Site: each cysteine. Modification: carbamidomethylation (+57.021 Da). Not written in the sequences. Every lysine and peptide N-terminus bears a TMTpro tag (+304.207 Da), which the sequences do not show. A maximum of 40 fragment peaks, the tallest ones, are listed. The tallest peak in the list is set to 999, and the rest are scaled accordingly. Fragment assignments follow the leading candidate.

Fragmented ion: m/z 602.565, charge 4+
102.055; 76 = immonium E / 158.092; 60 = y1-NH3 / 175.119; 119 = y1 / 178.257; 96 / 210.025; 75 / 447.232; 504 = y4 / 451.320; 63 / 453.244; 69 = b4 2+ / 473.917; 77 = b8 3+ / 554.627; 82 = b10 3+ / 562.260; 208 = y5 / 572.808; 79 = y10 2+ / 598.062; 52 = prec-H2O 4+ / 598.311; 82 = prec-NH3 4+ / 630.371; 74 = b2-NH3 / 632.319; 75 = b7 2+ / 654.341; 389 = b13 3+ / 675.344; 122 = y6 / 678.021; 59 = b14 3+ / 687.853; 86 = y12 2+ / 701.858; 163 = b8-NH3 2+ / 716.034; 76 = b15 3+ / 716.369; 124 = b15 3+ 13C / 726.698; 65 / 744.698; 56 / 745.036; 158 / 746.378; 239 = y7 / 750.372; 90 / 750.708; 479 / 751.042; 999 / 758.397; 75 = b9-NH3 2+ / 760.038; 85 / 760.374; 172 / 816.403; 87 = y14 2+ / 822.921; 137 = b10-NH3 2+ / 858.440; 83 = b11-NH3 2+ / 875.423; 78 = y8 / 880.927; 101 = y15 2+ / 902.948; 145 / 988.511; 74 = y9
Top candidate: WREEQTERLEALDANSR
Chance of being right: 99%
Modified residues: only the fixed ones
Calculated monoisotopic mass: 2406.2212 Da
Cleavages seen: 14 of 16
Protein match: Clathrin light chain A (Clta, O08585)
Protein's organism: Mus musculus
Precursor neutral mass: 2406.231 Da
Order not shown by the fragments: W1-R2, T6-E7

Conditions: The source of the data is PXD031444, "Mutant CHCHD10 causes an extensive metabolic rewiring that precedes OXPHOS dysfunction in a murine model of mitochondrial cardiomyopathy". Organism(s): Mus musculus. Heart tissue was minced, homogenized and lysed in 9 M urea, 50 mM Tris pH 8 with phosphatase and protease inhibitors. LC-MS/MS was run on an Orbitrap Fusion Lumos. Digestion was done with trypsin. Instrument: Orbitrap Fusion Lumos; fragmentation: HCD.